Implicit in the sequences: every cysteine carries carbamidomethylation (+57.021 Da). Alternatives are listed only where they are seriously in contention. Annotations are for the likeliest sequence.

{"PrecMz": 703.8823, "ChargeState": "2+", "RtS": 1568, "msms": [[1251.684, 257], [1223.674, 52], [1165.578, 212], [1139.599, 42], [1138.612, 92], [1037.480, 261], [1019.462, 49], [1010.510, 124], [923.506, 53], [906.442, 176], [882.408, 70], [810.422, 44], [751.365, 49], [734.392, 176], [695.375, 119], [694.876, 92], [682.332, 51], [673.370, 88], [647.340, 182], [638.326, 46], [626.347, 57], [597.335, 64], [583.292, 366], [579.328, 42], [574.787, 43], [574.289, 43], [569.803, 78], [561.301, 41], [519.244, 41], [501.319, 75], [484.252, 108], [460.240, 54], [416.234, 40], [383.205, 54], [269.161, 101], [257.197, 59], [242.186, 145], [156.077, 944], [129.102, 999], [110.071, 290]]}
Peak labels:
m/z 156.077: y1 +H
m/z 269.161: y2 +L
m/z 383.205: y3 +N
m/z 484.252: y4 +T
m/z 597.335: y5 +L
m/z 734.392: y6 +H
m/z 906.442: y8 +GD
m/z 1037.480: y9 +M
m/z 519.244: y9 2+
m/z 1165.578: y10 +K
m/z 583.292: y10 2+
m/z 647.340: y11 2+ +K
m/z 242.186: b2 +IK
m/z 501.319: b4 +KM
m/z 673.370: b6 +GD
m/z 810.422: b7 +H
m/z 923.506: b8 +L
m/z 1138.612: b10 +TN
m/z 569.803: b10 2+
m/z 1251.684: b11 +L
m/z 626.347: b11 2+
m/z 579.328: y5-H2O
m/z 1019.462: y9-H2O
m/z 574.289: y10-H2O 2+
m/z 694.876: precursor-H2O 2+
m/z 695.375: precursor-NH3 2+
m/z 257.197: int(KK)
m/z 110.071: H immonium
m/z 574.787: y10-H2O 2+ 13C
Best match: IKKMGDHLTNLH
ID confidence: 0.99
Modifications: none; Monoisotopic mass: 1405.7500 Da; Share of listed intensity explained: 73%; Bond coverage: 10 of 11; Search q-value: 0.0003; Source protein: Ferritin light chain (FTL, P02792); Order not fixed by the main ion series: G5-D6

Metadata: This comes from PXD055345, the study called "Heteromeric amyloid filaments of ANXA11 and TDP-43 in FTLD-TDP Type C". Species of origin: Homo sapiens. Sample conditions: material: prefrontal cortex, sarkosyl-insoluble filament extract; clinical group: FTLD-TDP type C; extract: sarkosyl-insoluble, chymotrypsin digest; fraction: 5. Enzymatic digestion was performed using chymotrypsin. The fragmentation method was HCD, and the measurements were made on Q Exactive Plus.